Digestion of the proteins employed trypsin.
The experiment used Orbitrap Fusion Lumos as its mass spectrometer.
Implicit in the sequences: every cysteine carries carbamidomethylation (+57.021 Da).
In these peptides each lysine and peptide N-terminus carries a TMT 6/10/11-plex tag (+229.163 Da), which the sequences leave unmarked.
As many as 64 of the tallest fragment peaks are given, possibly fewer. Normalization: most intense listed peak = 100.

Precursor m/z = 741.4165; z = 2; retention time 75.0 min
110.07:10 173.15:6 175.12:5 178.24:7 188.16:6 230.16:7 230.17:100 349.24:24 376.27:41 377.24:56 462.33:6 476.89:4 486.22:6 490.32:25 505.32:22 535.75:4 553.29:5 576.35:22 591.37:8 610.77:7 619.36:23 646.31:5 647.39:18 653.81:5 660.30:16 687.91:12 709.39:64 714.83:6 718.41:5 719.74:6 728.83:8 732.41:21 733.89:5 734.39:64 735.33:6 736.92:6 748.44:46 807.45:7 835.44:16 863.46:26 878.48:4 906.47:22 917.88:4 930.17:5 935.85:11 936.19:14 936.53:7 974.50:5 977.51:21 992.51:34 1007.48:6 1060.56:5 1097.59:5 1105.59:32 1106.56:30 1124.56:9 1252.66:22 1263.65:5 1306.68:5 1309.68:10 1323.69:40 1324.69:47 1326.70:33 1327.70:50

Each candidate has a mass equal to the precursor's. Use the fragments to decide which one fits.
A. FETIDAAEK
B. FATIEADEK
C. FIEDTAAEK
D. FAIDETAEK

It's C: FIEDTAAEK.

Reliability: 99%
Marked peaks: 230.17 is whole tag, 734.39 is b4, 377.24 is b1, 748.44 is y5, 376.27 is y1, 992.51 is y7, 1105.59 is y8, 1106.56 is b8, 863.46 is y6, 490.32 is b2, 349.24 is a1, 619.36 is b3, 505.32 is y2, 576.35 is y3, 906.47 is b6, 732.41 is prec-H2O(2+), 977.51 is b7, 647.39 is y4, 835.44 is b5, 591.37 is a3, 807.45 is a5, 462.33 is a2, 974.50 is y7-H2O, 878.48 is a6